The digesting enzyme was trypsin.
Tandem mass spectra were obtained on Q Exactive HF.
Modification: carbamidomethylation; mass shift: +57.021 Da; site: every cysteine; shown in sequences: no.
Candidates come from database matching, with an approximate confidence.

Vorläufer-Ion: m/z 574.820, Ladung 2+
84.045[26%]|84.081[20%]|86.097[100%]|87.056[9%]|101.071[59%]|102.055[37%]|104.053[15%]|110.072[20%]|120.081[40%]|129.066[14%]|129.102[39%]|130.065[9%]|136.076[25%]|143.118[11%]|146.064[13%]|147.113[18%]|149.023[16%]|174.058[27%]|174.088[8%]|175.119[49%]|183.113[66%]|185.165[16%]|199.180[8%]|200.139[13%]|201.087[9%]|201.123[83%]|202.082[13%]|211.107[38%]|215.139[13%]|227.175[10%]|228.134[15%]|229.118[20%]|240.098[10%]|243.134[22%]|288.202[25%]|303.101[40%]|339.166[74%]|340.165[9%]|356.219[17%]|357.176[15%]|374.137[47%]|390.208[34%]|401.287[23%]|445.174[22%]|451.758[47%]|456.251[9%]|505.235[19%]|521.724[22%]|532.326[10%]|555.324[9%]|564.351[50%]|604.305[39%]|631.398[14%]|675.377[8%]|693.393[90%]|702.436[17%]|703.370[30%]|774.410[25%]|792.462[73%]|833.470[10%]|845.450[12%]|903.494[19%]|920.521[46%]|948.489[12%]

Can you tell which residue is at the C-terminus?
Arginine (R)

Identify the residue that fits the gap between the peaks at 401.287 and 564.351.
Observed 163.064, residue mass 163.063, matched to tyrosine (Y).

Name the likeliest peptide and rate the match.
EVQVEYLLR
Confidence in the match: 0.99

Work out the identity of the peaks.
84.05 imm. E-H2O, 86.10 imm. L/I, 101.07 imm. Q, 102.06 a1, 136.08 imm. Y, 175.12 y1, 199.18 internal-LL-CO, 200.14 internal-VQ-CO, 201.12 a2, 211.11 b2-H2O, 227.18 internal-LL, 228.13 internal-VQ, 229.12 b2, 288.20 y2, 339.17 b3-H2O, 357.18 b3, 401.29 y3, 451.76 y7-H2O 2+, 564.35 y4, 675.38 y5-H2O, 693.39 y5, 792.46 y6, 903.49 y7-NH3, 920.52 y7
Likely co-fragmented peptide: NSDMAVMILR/2 at m/z 575.29, with 202.08 b2, 532.33 y4, 631.40 y5, 702.44 y6, 833.47 y7